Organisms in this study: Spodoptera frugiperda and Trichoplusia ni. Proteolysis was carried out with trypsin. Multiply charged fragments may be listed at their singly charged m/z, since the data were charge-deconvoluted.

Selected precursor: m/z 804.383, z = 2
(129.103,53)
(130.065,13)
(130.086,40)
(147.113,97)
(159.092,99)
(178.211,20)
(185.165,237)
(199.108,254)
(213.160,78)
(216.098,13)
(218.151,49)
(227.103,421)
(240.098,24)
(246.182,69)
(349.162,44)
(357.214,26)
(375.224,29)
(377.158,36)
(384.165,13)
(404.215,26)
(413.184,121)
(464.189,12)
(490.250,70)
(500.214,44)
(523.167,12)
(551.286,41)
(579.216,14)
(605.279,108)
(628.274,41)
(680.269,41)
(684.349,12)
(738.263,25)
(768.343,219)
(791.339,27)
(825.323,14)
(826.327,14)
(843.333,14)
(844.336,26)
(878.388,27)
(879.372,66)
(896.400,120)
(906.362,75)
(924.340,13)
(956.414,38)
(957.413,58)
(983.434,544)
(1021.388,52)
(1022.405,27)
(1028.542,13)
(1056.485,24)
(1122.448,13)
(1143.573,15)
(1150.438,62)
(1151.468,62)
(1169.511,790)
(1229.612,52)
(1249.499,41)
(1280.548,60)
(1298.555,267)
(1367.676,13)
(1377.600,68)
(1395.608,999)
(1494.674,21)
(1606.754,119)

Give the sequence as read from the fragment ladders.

Since the precursor at m/z 804.383 has charge 2+, its neutral mass is 1606.751 Da.

y ions in order from the C-terminus, measured from water plus a proton (19.018):
y1 147.113: +128.095 = K
y2 246.182: +99.069 = V
y3 375.224: +129.042 = E
y4 490.250: +115.026 = D
y5 605.279: +115.029 = D
y6 768.343: +163.064 = Y
y7 896.400: +128.057 = Q
y8 983.434: +87.034 = S
y9 1169.511: +186.077 = W
y10 1298.555: +129.044 = E
y11 1395.608: +97.053 = P
y12 1494.674: +99.066 = V
Final y -> MH+: 113.08 = L/I

Result: IVPEWSQYDDEVK, 1606.752 Da (calculated). The ladders do not distinguish L from I.

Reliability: 99%
Fragment ions: 129.103 -> y1-H2O | 130.086 -> y1-NH3 | 147.113 -> y1 | 159.092 -> Imm-W | 185.165 -> a2 | 199.108 -> internal PE-CO | 213.160 -> b2 | 216.098 -> internal SQ | 227.103 -> internal PE | 246.182 -> y2 | 357.214 -> y3-H2O | 375.224 -> y3 | 413.184 -> internal PEW | 490.250 -> y4 | 500.214 -> internal PEWS | 523.167 -> internal YDDE | 605.279 -> y5 | 628.274 -> internal PEWSQ | 768.343 -> y6 | 791.339 -> internal PEWSQY | 878.388 -> y7-H2O | 879.372 -> y7-NH3 | 896.400 -> y7 | 983.434 -> y8 | 1169.511 -> y9 | 1280.548 -> y10-H2O | 1298.555 -> y10 | 1377.600 -> y11-H2O | 1395.608 -> y11 | 1494.674 -> y12